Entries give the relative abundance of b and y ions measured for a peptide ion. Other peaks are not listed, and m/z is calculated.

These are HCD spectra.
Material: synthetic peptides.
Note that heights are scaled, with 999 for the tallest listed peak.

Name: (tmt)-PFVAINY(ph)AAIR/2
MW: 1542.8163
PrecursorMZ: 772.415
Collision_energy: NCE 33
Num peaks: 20
175.12 999 y1
288.20 210 y2
327.22 20 b1
359.24 100 y3
430.28 70 y4
474.29 569 b2
573.36 809 b3
644.40 509 b4
673.31 80 y5
757.48 390 b5
787.35 240 y6
871.52 170 b6
900.43 270 y7
971.47 659 y8
1070.54 230 y9
1114.55 100 b7
1185.59 130 b8
1217.61 140 y10
1256.63 270 b9
1369.71 300 b10

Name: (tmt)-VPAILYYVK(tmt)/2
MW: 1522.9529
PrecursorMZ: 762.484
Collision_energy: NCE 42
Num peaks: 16
329.24 999 b1
376.28 579 y1
426.29 60 b2
475.34 380 y2
497.33 250 b3
610.41 220 b4
638.41 430 y3
723.50 190 b5
801.47 370 y4
886.56 100 b6
914.55 200 y5
1027.64 40 y6
1049.62 40 b7
1098.68 40 y7
1148.69 10 b8
1195.73 210 y8

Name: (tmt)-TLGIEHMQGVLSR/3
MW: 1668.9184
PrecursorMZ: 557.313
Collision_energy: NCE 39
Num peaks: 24
175.12 140 y1
262.15 60 y2
331.22 90 b1
375.24 60 y3
440.76 549 b6 2+
444.30 100 b2
464.25 120 y8 2+
474.30 60 y4
501.32 509 b3
506.28 50 b7 2+
531.32 420 y5
570.31 60 b8 2+
598.82 90 b9 2+
613.82 20 y11 2+
614.41 450 b4
648.35 30 b10 2+
659.38 539 y6
670.36 30 y12 2+
743.45 999 b5
790.42 549 y7
880.51 60 b6
927.48 110 y8
1056.53 40 y9
1226.63 10 y11